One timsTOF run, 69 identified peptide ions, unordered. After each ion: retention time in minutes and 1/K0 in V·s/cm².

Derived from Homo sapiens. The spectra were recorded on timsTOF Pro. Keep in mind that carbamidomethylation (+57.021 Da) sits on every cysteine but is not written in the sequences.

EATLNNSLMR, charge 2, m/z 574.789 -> 1/K0 0.895, RT 38.8 min
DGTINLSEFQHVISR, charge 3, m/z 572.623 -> 1/K0 0.865, RT 71.8 min
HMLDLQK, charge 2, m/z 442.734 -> 1/K0 0.829, RT 25.7 min
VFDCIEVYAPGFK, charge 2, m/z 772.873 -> 1/K0 1.022, RT 75.7 min
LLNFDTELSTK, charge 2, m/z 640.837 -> 1/K0 0.965, RT 62.1 min
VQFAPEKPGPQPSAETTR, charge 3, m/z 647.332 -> 1/K0 0.855, RT 35.0 min
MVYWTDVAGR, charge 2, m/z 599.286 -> 1/K0 0.921, RT 55.3 min
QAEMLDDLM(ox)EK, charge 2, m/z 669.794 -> 1/K0 0.962, RT 46.5 min
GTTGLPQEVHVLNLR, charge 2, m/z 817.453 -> 1/K0 1.122, RT 58.1 min
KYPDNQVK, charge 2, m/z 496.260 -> 1/K0 0.828, RT 1.7 min
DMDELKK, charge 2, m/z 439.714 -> 1/K0 0.783, RT 16.8 min
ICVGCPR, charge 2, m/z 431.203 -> 1/K0 0.778, RT 24.6 min
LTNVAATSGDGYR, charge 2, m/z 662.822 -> 1/K0 0.955, RT 31.2 min
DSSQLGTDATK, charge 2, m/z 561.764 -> 1/K0 0.878, RT 20.3 min
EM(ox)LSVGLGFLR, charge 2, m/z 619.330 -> 1/K0 0.939, RT 76.0 min
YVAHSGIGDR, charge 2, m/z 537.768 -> 1/K0 0.872, RT 16.3 min
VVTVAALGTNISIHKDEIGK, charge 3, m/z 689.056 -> 1/K0 0.975, RT 55.2 min
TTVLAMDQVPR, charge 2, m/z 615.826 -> 1/K0 0.922, RT 50.3 min
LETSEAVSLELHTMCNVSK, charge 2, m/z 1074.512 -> 1/K0 1.312, RT 62.9 min
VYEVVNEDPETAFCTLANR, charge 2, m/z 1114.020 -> 1/K0 1.227, RT 75.4 min
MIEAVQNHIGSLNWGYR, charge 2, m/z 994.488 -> 1/K0 1.184, RT 63.6 min
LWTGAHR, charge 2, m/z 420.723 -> 1/K0 0.786, RT 15.8 min
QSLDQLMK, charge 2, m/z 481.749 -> 1/K0 0.836, RT 42.5 min
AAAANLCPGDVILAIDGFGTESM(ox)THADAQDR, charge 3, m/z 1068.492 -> 1/K0 1.269, RT 90.0 min
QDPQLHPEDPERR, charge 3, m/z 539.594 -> 1/K0 0.814, RT 23.1 min
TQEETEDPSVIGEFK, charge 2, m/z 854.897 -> 1/K0 1.063, RT 53.3 min
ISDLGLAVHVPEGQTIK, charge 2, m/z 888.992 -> 1/K0 1.202, RT 60.2 min
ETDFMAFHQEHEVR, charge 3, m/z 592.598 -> 1/K0 0.886, RT 39.5 min
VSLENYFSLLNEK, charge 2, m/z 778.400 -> 1/K0 1.032, RT 86.7 min
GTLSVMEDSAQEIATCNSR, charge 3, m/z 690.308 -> 1/K0 0.936, RT 62.4 min
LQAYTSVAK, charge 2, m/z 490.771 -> 1/K0 0.860, RT 28.0 min
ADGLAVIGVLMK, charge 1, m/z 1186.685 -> 1/K0 1.141, RT 84.1 min
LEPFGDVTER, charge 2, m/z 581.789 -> 1/K0 0.907, RT 49.0 min
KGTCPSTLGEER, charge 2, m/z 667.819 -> 1/K0 0.946, RT 17.4 min
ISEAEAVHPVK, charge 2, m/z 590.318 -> 1/K0 0.934, RT 25.6 min
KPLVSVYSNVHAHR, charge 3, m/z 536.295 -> 1/K0 0.842, RT 25.0 min
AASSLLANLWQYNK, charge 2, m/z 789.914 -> 1/K0 1.055, RT 79.9 min
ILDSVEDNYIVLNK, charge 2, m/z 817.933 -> 1/K0 1.074, RT 67.0 min
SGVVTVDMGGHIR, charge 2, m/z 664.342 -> 1/K0 1.006, RT 40.7 min
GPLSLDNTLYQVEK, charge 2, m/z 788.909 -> 1/K0 1.045, RT 67.2 min
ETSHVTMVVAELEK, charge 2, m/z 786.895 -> 1/K0 1.051, RT 52.0 min
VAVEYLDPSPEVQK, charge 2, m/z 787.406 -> 1/K0 1.050, RT 53.4 min
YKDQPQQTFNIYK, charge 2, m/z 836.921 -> 1/K0 1.050, RT 39.4 min
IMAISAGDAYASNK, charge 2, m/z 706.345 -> 1/K0 1.007, RT 44.3 min
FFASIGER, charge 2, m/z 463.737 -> 1/K0 0.809, RT 45.3 min
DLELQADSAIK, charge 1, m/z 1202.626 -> 1/K0 1.269, RT 51.4 min
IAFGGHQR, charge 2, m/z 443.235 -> 1/K0 0.820, RT 15.3 min
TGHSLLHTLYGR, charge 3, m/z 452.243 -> 1/K0 0.831, RT 35.0 min
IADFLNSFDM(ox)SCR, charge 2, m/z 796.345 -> 1/K0 1.035, RT 70.2 min
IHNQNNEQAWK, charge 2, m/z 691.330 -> 1/K0 0.948, RT 15.0 min
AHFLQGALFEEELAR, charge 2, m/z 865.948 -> 1/K0 1.140, RT 68.3 min
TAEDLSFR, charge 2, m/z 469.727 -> 1/K0 0.799, RT 36.2 min
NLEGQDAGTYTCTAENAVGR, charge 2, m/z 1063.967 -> 1/K0 1.189, RT 47.5 min
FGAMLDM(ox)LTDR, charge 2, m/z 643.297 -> 1/K0 0.955, RT 63.2 min
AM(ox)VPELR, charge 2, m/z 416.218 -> 1/K0 0.804, RT 41.4 min
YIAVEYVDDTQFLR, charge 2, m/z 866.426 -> 1/K0 1.089, RT 76.7 min
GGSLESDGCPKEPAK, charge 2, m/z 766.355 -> 1/K0 1.012, RT 21.0 min
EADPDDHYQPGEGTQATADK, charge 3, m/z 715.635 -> 1/K0 0.882, RT 26.9 min
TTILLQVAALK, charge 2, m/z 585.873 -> 1/K0 0.930, RT 72.4 min
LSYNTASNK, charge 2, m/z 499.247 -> 1/K0 0.832, RT 17.9 min
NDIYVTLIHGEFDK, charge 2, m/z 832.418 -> 1/K0 1.098, RT 68.1 min
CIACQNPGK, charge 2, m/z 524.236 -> 1/K0 0.834, RT 15.7 min
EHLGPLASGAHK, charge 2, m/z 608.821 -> 1/K0 0.920, RT 18.9 min
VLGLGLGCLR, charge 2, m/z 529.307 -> 1/K0 0.885, RT 66.7 min
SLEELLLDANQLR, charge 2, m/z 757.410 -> 1/K0 1.040, RT 86.6 min
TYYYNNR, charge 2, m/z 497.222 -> 1/K0 0.841, RT 20.2 min
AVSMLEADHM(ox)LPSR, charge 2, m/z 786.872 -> 1/K0 1.064, RT 43.1 min
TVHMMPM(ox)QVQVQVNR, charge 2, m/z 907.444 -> 1/K0 1.104, RT 43.5 min
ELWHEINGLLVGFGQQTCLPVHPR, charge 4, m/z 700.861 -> 1/K0 0.920, RT 91.5 min